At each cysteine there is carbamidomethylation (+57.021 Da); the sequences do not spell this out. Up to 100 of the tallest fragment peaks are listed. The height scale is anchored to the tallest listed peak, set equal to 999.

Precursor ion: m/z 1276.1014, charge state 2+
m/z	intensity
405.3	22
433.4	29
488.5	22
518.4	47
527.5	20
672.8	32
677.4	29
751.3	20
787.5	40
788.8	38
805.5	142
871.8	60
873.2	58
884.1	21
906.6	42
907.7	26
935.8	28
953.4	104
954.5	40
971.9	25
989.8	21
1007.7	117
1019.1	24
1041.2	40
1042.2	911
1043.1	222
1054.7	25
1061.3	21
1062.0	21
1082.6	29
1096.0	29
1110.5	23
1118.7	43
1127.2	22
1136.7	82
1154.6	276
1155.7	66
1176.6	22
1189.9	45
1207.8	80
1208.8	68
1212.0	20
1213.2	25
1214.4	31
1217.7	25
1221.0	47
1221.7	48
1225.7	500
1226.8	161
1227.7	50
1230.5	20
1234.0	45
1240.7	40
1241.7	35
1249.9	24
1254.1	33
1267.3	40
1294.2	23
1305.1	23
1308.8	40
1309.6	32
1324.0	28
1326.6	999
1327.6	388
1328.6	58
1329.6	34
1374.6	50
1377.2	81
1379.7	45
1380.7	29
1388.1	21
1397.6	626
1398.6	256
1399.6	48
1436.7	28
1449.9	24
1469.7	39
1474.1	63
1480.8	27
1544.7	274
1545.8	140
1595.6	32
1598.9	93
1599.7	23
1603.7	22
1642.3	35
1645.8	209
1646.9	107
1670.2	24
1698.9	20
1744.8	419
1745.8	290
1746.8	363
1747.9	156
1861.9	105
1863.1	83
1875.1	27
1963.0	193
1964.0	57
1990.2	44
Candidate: KYIIATDTTFAPFEFEDESGNR
Conf.: 99%
Modified residues: none; Elemental formula: C115H167N27O39; Calculated monoisotopic mass: 2550.1914 Da; Error: -1.3 ppm; Intensity explained: 60%; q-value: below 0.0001; Protein: Glutamine ABC transporter substrate-binding protein (B2M23_07330, A0AAC9QTI4); Location: 37-58; Taxon: Eubacterium limosum
Fragment annotation: 1326.6 y11; 1397.6 y12; 1225.7 b11; 1327.6 y11 iso1; 1746.8 y15; 1154.6 b10; 1544.7 y13; 1398.6 y12 iso1; 1645.8 y14; 1963.0 y17; 1226.8 b11 iso1; 1747.9 y15 iso1; 805.5 b7; 1545.8 y13 iso1; 1007.7 b9; 1646.9 y14 iso1; 1861.9 y16; 953.4 y8; 1598.9 b14; 1136.7 b10-H2O; 1207.8 b11-H2O; 1155.7 b10 iso1; 1964.0 y17 iso1; 518.4 b4; 1379.7 y12-H2O; 906.6 b8; 787.5 b7-H2O; 1267.3 parent-H2O++; 954.5 y8 iso1; 1469.7 b13; 1082.6 y9; 433.4 y4; 677.4 y6; 1875.1 b16; 907.7 b8 iso1; 405.3 b3

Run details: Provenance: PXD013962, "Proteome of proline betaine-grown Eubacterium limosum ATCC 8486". The material is from Eubacterium limosum. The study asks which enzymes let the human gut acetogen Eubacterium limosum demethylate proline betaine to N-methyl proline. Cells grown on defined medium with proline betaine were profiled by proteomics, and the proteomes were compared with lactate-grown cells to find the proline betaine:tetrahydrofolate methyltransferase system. Recorded for this sample: strain: ATCC 8486; material: cells; medium: defined medium with 50 mM proline betaine; treatment: growth substrate proline betaine. The protease here was trypsin. The peptides were measured on Orbitrap Fusion. Low-resolution MS/MS; allow 0.5 m/z on fragment masses.